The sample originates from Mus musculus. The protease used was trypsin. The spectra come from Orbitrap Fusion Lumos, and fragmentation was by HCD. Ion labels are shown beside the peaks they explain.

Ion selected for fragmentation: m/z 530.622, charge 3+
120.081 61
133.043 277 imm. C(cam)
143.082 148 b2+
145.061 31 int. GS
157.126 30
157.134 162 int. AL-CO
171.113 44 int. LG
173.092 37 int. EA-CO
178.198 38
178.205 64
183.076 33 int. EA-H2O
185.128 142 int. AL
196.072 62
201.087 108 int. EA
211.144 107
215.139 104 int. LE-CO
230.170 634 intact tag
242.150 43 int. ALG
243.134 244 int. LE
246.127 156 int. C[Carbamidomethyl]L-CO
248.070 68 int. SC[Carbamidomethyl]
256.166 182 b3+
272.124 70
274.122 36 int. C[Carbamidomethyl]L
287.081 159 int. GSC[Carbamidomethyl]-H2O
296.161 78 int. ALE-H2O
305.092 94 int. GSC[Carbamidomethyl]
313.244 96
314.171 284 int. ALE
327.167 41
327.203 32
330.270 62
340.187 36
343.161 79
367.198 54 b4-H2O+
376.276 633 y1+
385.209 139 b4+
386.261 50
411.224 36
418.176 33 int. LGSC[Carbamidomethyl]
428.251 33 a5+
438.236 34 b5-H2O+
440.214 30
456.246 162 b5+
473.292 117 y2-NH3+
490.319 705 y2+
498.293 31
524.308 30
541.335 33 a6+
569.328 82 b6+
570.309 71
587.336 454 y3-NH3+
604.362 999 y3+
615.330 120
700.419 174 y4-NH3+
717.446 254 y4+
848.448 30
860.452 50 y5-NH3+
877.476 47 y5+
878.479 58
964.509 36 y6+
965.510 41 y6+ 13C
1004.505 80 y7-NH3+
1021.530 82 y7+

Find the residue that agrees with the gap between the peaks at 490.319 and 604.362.
Here the gap is 114.043, a match for asparagine (N) with its residue mass of 114.043.

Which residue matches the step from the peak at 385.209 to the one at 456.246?
For a gap of 71.037, the match is alanine (A), with residue mass 71.037.

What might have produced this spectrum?
AALEALGSC[Carbamidomethyl]LNNK[TMT6plex]
Probability: 0.99

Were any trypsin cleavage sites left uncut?
Zero missed sites.

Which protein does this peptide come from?
Serine hydroxymethyltransferase, mitochondrial (Shmt2, Q9CZN7), residues 83 to 95.

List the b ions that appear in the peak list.
b2, b3, b4, b5 and b6.